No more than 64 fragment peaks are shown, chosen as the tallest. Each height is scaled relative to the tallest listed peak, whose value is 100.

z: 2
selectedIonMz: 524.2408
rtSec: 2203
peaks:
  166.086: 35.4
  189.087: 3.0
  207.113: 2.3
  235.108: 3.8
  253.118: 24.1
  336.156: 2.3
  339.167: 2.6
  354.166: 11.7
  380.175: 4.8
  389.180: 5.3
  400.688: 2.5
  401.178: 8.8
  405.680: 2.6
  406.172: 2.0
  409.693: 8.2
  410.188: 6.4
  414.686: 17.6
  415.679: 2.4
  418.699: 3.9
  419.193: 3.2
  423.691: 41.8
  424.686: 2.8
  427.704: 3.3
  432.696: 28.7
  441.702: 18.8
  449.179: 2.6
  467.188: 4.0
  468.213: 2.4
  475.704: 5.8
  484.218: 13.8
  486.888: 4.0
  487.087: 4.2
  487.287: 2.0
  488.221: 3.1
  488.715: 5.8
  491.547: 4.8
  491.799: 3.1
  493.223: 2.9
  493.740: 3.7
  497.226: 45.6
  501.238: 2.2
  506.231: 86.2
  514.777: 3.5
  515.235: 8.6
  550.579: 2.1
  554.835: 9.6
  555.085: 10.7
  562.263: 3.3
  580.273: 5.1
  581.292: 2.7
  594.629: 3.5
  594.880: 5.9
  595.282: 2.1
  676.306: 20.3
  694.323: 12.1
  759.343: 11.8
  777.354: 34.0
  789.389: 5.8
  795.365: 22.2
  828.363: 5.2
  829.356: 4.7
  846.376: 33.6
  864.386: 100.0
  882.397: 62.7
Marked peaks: 166.086 y1, 189.087 internal TS, 235.108 y2-H2O, 253.118 y2, 336.156 y3-H2O, 354.166 y3, 389.180 b7-H2O 2+, 432.696 b8-H2O 2+, 441.702 b8 2+, 449.179 b4-H2O, 467.188 b4, 468.213 y4, 515.235 parent-H2O 2+, 562.263 b5-H2O, 580.273 b5, 581.292 y5, 676.306 b6-H2O, 777.354 b7-H2O, 789.389 y7, 795.365 b7, 864.386 b8-H2O, 882.397 b8
Best candidate: EEAHLNTSF
Probability: 99%
PTMs: none; Chemical formula: C45H66N12O17; Mass error: +0.2 ppm; Intensity explained: 50%; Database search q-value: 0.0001; Precursor neutral mass: 1046.467 Da; Order not shown by the fragments: A3-H4

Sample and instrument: The sample is from Homo sapiens. Conditions of this sample: material: CD34-enriched hematopoietic progenitor cells from mobilized blood; clinical group: benign (no hematological malignancy); extract: HLA class I peptides (W6/32 immunoaffinity); method: nano-LC-MS/MS, Orbitrap Fusion Lumos, CID, positive. No protease was added before measurement. Fragmentation = CID.